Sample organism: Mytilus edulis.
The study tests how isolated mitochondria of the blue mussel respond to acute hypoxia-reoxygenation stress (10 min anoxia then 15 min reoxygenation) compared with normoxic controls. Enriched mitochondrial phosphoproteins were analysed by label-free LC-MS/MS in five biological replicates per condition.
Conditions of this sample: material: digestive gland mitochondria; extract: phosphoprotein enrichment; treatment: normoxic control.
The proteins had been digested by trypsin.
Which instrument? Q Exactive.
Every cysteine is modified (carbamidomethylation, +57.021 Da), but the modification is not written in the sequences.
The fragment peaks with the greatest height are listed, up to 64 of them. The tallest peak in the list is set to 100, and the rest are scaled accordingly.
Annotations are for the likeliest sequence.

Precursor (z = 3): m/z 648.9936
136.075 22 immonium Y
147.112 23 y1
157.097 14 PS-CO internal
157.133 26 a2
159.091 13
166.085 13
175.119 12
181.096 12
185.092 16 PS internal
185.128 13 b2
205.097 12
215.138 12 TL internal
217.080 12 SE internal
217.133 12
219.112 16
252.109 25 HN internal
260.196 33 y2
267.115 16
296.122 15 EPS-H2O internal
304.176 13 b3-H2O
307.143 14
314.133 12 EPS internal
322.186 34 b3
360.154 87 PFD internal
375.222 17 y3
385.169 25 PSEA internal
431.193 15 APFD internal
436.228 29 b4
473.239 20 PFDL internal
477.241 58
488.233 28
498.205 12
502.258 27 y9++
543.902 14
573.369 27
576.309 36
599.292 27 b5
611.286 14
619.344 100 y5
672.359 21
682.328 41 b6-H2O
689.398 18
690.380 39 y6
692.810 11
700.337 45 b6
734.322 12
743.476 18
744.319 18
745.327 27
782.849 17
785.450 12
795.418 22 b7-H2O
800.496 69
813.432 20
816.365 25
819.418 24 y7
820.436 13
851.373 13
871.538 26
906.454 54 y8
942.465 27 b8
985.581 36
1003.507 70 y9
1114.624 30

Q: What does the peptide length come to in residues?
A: 17 amino acid residues.

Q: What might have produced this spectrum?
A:
- ALHNYTLEPSEAPFDLK, 99%

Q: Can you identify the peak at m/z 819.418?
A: The peak at m/z 819.418 is the ion y7, which here means the last 7 residues (EAPFDLK), charge 1+.

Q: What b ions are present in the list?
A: b2, b3, b4, b5, b6 and b8.

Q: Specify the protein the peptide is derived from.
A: Coatomer subunit gamma (MEDL_9905, A0A8S3QIL6), residues 561 to 577.